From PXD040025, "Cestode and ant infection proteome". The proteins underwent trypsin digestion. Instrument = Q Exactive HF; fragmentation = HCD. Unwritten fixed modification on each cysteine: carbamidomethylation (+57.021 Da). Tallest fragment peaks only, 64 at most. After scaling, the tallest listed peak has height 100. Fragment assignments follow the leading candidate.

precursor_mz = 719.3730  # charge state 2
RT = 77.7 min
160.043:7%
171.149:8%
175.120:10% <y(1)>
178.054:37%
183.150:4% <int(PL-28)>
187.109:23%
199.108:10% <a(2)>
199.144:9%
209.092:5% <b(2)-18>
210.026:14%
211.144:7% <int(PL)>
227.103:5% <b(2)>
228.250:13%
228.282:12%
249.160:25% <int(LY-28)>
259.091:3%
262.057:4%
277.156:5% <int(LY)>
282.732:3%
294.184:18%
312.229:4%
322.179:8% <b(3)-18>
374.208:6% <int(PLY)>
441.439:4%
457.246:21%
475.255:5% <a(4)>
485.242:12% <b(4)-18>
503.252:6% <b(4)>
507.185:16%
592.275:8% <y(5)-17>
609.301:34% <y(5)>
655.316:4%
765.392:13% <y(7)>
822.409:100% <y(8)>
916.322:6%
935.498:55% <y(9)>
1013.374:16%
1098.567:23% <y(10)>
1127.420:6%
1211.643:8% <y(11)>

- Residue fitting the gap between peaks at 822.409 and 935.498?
  Between the peaks lies a gap of 113.089, matching leucine or isoleucine (L/I), for which the residue mass is 113.084.

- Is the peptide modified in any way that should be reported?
  No reportable modification.

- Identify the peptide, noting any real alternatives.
  EPLYIGGVPSYSR
Confidence in the match: 99%
Other contenders: n/a